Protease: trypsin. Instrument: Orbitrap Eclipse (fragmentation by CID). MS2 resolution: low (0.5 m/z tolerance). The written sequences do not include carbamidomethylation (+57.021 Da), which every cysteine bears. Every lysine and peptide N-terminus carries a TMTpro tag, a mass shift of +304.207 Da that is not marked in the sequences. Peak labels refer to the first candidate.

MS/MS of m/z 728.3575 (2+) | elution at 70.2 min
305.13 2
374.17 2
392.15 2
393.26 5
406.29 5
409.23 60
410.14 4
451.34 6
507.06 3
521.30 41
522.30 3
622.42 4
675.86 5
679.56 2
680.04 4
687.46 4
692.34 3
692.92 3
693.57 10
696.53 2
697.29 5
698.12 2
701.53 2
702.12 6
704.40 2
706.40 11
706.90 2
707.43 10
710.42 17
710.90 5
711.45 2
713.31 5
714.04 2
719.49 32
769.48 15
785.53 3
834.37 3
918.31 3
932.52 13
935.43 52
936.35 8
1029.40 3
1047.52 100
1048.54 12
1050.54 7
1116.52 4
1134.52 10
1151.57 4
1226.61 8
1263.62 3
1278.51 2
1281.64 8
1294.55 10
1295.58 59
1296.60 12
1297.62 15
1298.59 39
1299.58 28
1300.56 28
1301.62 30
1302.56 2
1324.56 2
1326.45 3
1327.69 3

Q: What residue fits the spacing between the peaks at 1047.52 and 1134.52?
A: The gap comes to 87.00. The residue that fits is serine (S), residue mass 87.03.

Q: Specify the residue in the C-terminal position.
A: Arginine [R].

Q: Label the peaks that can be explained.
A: 1047.52 = b6, 409.23 = y3, 935.43 = y7, 521.30 = b2, 719.49 = p-H2O 2+, 769.48 = b4, 932.52 = b5, 1048.54 = b6 isotope, 1134.52 = b7, 936.35 = y7 isotope, 1281.64 = b8, 1050.54 = y8, 406.29 = b1, 410.14 = y3 isotope, 622.42 = b3, 1116.52 = b7-H2O, 687.46 = y5, 1263.62 = b8-H2O, 522.30 = b2 isotope, 834.37 = y6, 305.13 = y2-NH3, 392.15 = y3-NH3

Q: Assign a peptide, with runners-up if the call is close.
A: TDTFYDSFR - almost certain

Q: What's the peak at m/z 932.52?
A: The ion b5 accounts for m/z 932.52: the first 5 residues (TDTFY), charge 1+.